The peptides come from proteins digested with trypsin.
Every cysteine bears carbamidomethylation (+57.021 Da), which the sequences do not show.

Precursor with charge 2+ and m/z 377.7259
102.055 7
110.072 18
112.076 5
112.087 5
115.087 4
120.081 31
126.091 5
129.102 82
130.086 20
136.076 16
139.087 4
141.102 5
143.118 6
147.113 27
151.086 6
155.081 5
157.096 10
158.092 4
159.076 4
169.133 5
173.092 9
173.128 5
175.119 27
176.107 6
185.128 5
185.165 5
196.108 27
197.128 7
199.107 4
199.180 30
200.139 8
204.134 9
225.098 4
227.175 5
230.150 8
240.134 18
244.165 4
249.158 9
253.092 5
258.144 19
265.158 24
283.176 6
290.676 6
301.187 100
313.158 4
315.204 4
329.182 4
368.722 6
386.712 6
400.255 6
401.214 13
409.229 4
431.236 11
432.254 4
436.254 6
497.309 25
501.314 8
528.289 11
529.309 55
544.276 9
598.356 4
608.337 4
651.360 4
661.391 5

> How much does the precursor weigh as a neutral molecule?
753.437 Da, obtained as 2 × (m/z − 1.00728).

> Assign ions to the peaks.
147.113 -> y1 +K; 244.165 -> y2 +P; 301.187 -> y3 +G; 400.255 -> y4 +V; 608.337 -> b7; 129.102 -> y1-H2O; 130.086 -> y1-NH3; 283.176 -> y3-H2O; 436.254 -> b5-H2O; 157.096 -> a2; 368.722 -> parent-H2O++

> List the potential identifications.
SPLGVGPK
Match probability: 95%

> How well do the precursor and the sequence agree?
The calculated m/z is 377.7265, so the error is -1.6 ppm.

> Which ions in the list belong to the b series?
b7.

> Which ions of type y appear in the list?
y1, y2, y3 and y4.